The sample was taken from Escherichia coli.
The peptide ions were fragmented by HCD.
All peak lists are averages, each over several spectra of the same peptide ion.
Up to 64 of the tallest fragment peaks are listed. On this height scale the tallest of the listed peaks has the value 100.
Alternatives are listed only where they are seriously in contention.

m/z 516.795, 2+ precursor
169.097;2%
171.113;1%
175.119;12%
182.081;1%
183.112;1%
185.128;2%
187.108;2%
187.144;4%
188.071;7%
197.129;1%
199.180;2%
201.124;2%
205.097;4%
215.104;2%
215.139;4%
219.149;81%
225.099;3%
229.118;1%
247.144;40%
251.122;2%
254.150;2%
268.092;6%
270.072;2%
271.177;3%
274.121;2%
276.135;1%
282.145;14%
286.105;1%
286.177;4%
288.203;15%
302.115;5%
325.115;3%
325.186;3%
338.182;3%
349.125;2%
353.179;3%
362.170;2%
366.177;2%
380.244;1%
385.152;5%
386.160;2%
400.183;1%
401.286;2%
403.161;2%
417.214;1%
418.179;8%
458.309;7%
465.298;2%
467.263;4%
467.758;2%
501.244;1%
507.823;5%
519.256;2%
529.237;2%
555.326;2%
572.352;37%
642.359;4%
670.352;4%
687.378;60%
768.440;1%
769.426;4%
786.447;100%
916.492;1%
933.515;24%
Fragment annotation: {"y7": 786.447, "a2": 219.149, "y6": 687.378, "b2": 247.144, "y5": 572.352, "y8": 933.515, "y2": 288.203, "y1": 175.119, "y4": 458.309, "y7-NH3": 769.426, "y6-NH3": 670.352, "y8²⁺": 467.263, "y2-NH3": 271.177, "y5-NH3": 555.326, "y8²⁺ iso1": 467.758, "internal VD": 215.104, "internal FVD": 362.170, "y3": 401.286, "internal VD-CO": 187.108, "y7-H2O": 768.440, "y8-NH3": 916.492, "internal GL": 171.113, "internal DNGL": 400.183}
Possible identities:
1. VFVDNGLLR (99%)
Molecular formula: C47H77N13O13 | Bonds covered: 8 of 8 | Organism: Escherichia coli | Order not fixed by the main ion series: none